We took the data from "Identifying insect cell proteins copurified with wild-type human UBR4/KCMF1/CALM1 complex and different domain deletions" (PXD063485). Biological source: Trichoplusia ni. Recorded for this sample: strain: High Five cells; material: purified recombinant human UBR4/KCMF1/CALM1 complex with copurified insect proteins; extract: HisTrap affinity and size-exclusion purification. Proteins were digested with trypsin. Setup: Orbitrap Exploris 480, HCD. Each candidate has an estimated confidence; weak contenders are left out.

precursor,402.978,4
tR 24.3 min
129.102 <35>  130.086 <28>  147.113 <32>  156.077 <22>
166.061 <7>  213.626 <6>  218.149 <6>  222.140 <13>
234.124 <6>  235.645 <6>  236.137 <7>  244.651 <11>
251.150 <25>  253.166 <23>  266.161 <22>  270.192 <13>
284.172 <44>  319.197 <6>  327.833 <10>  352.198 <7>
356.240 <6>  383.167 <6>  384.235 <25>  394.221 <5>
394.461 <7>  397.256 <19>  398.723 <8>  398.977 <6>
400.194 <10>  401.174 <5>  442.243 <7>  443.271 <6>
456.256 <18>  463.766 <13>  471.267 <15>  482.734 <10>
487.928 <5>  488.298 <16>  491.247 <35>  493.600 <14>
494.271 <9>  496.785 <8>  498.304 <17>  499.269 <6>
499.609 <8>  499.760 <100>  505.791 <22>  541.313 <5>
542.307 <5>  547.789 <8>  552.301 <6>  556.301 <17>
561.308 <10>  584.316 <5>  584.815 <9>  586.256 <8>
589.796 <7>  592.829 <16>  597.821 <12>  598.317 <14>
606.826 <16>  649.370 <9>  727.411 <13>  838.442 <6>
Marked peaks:
- 129.102: y1-18
- 130.086: y1-17
- 147.113: y1
- 236.137: b4^2+
- 251.150: internal-LH
- 253.166: b2-17
- 266.161: y2-18
- 270.192: b2
- 284.172: y2
- 352.198: internal-TLH
- 356.240: a3
- 384.235: b3
- 397.256: y3
- 398.723: precursor-17^4+
- 398.977: precursor-17^4+ M+1
- 400.194: internal-QRD
- 442.243: b7^2+
- 443.271: a4
- 471.267: b4
- 491.247: b8-17^2+
- 496.785: y8-18^2+
- 498.304: y4
- 499.269: y12^3+
- 499.760: b8^2+
- 505.791: y8^2+
- 547.789: b9-17^2+
- 556.301: b9^2+
- 561.308: y9-17^2+
- 597.821: b10-18^2+
- 598.317: b10-17^2+
- 606.826: b10^2+
Putative peptide: LRNSQQRDLTLHK
Certainty: confident
Modifications: none
Chemical formula: C67H117N25O21
Calculated monoisotopic mass: 1607.8856 Da
Intensity explained: 67%
Backbone bonds with an ion: 11 of 12
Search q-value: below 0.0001
Precursor neutral mass: 1607.883 Da
Stretches of unproven order: Q6-R7